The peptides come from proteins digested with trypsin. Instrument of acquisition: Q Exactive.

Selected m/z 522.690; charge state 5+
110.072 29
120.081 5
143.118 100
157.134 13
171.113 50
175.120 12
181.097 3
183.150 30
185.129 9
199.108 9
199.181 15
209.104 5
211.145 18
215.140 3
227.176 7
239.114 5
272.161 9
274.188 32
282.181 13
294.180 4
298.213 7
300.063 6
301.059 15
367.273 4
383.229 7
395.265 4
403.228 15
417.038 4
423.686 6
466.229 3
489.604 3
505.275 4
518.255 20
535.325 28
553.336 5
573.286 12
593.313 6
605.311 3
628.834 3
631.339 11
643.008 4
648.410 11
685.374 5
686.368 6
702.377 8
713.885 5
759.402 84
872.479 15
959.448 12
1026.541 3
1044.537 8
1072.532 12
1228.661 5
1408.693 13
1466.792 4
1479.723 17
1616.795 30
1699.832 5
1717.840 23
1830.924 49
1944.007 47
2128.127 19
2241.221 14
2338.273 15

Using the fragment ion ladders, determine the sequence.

Taking the precursor at m/z 522.690 with its charge of 5+, we get a neutral mass of 2608.414 Da.

y series | from C-terminus | start H2O + H+ (19.018):
y1 175.120: +156.102 = R
y2 274.188: +99.068 = V
y3 403.228: +129.040 = E
y4 518.255: +115.027 = D
y5 631.339: +113.084 = L/I
y6 702.377: +71.038 = A
y7 759.402: +57.025 = G
y8 872.479: +113.077 = L/I
y? 1408.693: +536.214 = a gap of unknown composition
y? 1479.723: +71.030 = A
y? 1616.795: +137.072 = H
y? 1717.840: +101.045 = T
y? 1830.924: +113.084 = L/I
y? 1944.007: +113.083 = L/I
y? 2128.127: +184.120 = a gap that could be A + L/I
y? 2241.221: +113.094 = L/I
y? 2338.273: +97.052 = P
What remains between the final y ion and the whole peptide (MH+)? 271.15 = a gap that could be D + R

The b-ion series, read from the N-terminus, with a start of 1.007 (one proton):
b2 171.113: +170.106 = a gap that could be A + V, or G + L/I
b3 272.161: +101.048 = T
b? 553.336: +281.175 = a gap of unknown composition

Joining the ladders at b 553.336 and y 2128.127: 71.03 = A
Joining the ladders at b 553.336 and y 1944.007: 113.09 = L/I

These steps get as far as <170.106>TPLALLLTHA<536.214>LGALDEVR, leaving the gaps open. L stands for leucine or isoleucine, which have the same mass.

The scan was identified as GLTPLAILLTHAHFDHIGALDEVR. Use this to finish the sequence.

170.106: GL, 170.106 by calculation
536.214: HFDH, 536.213 by calculation
Peptide mass: 2608.413 Da (calculated).

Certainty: 0.99
Ion assignments: 143.118 [a2], 759.402 [y7], 171.113 [b2], 1830.924 [y16], 1944.007 [y17], 274.188 [y2], 1616.795 [y14], 183.150 [internal-PL-CO], 110.072 [imm. H], 535.325 [b6-H2O], 1717.840 [y15], 518.255 [y4], 2128.127 [y19], 211.145 [internal-PL], 1479.723 [y13], 2338.273 [y21], 403.228 [y3], 199.181 [internal-IL-CO], 872.479 [y8], 2241.221 [y20], 282.181 [internal-PLA], 1408.693 [y12], 157.134 [internal-LA-CO], 175.120 [y1], 573.286 [y15 3+], 648.410 [b7-H2O], 631.339 [y5], 199.108 [internal-TP], 272.161 [b3], 185.129 [internal-LA], 702.377 [y6], 383.229 [internal-TPLA], 227.176 [internal-IL], 298.213 [internal-LAI], 686.368 [y18 3+], 1699.832 [y15-H2O], 553.336 [b6], 209.104 [internal-HA], 120.081 [imm. F], 239.114 [internal-TH], 395.265 [internal-PLAI], 505.275 [y9 2+], 181.097 [internal-TP-H2O], 215.140 [internal-LT]